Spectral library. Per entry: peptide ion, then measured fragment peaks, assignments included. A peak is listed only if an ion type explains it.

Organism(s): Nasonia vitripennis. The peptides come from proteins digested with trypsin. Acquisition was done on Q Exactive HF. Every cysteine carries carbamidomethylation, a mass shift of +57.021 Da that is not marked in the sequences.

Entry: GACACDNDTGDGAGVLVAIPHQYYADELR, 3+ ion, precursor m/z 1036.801
232.075	3	int AC
235.118	3	int PH
288.203	3	y2+
289.096	16	b3+
360.132	7	b4+
417.243	8	y3+
520.166	2	b5+
597.782	3	y9++
603.299	2	y5+
646.305	25	y10++
702.847	2	y11++
738.364	3	y12++
766.371	3	y6+
787.894	3	y13++
844.439	3	y14++
922.484	3	y16++
922.979	6	y16++ iso1
929.430	6	y7+
986.519	8	y18++
1057.503	9	y8+
1072.528	10	y20++
1123.062	6	y21++
1194.550	2	y9+
1237.586	3	y23++
1238.096	6	y23++ iso1
1291.603	100	y10+
1375.125	6	y25++
1410.648	3	y26++
1475.725	15	y12+
1574.777	8	y13+
1687.880	10	y14+
Est. probability: 99%

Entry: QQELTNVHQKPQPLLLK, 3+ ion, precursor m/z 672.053
147.112	56	y1+
199.181	16	int LL-CO
215.139	10	int LT
226.118	13	int PQ
227.176	11	int LL
240.098	55	b2-NH3+
260.197	31	y2+
369.138	56	b3-NH3+
583.417	38	y5+
594.807	12	b10-H2O++
601.377	17	y10++
666.048	71	parent-H2O+++
666.383	100	parent-NH3+++
707.928	16	y12++
758.456	83	y13++
795.393	14	b7-H2O+
808.522	83	y7+
815.004	18	y14++
870.500	13	y15-H2O++
879.523	36	y15++
936.622	32	y8+
1060.503	12	b9-H2O+
1201.763	12	y10+
Est. probability: 99%

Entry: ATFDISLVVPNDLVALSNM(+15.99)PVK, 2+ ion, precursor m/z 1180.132
173.092	3	b2+
201.123	5	int IS
263.102	4	int FD
296.198	3	int VVP
302.149	3	b3-H2O+
364.148	13	int TFD
435.188	21	b4+
520.277	3	a5+
530.259	4	b5-H2O+
548.270	5	b5+
617.288	22	b6-H2O+
635.303	3	b6+
691.341	12	y6+
730.375	13	b7-H2O+
748.380	4	b7+
804.418	9	y7+
811.467	7	y8-CH4SO+
829.442	16	b8-H2O+
847.452	13	b8+
875.456	13	y8+
928.503	5	b9-H2O+
946.515	4	b9+
1087.618	3	y10+
1349.739	67	y13-CH4SO+
1413.737	100	y13+
1448.810	25	y14-CH4SO+
1512.808	42	y14+
1547.864	12	y15-CH4SO+
1611.871	20	y15+
1724.934	10	y16+
1811.959	12	y17+
Est. probability: 99%

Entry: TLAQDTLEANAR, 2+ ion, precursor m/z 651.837
101.071	11	immonium Q
102.056	3	immonium E
175.119	6	y1+
187.144	100	a2+
197.129	11	b2-H2O+
200.103	18	int AQ
215.139	54	b2+
244.092	3	int QD
286.178	10	b3+
315.131	8	int AQD
360.198	3	y3+
431.235	16	y4+
500.247	6	y9-H2O++
560.278	21	y5+
673.362	14	y6+
774.408	24	y7+
889.435	39	y8+
1000.467	9	y9-NH3+
1017.496	20	y9+
1088.526	38	y10+
Est. probability: 99%

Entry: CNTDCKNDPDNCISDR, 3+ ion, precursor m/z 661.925
175.119	42	y1+
213.087	15	int DP
258.053	20	b2-NH3+
275.080	34	b2+
289.132	7	int CK
327.130	8	int NDP
359.103	5	b3-NH3+
376.127	15	b3+
377.177	53	y3+
488.709	38	y8++
490.260	42	y4+
504.677	6	b8++
518.201	22	int DCKN
650.299	41	y5+
667.292	6	y11++
747.302	23	y12++
764.335	53	y6+
804.820	6	y13++
805.316	9	y13++ iso1
855.337	8	y14++
879.363	27	y7+
912.376	6	y15++
959.383	8	y8-NH3+
976.411	100	y8+
991.326	15	b8-NH3+
1008.344	17	b8+
1091.442	7	y9+
1205.473	17	y10+
Est. probability: 99%

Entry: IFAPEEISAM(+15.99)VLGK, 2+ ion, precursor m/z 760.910
120.081	52	immonium F
129.102	39	y1-H2O+
130.086	8	y1-NH3+
141.102	13	int AP-CO
147.113	17	y1+
169.097	12	int AP
173.128	8	int IS-CO
199.108	15	int PE-CO
201.124	11	int IS
204.134	25	y2+
227.103	34	int PE
233.165	78	a2+
261.159	100	b2+
317.218	14	y3+
332.196	18	b3+
356.144	31	int PEE
427.184	7	int APEE
469.229	17	int PEEI
563.313	27	y11-CH4SO++
586.300	8	y11-H2O++
595.310	76	y11++
630.828	15	y12++
634.357	11	y6+
657.395	12	y7-CH4SO+
721.391	35	y7+
834.476	25	y8+
899.513	9	y9-CH4SO+
963.516	34	y9+
1092.559	18	y10+
1125.614	30	y11-CH4SO+
1189.613	48	y11+
1260.651	17	y12+
Est. probability: 90%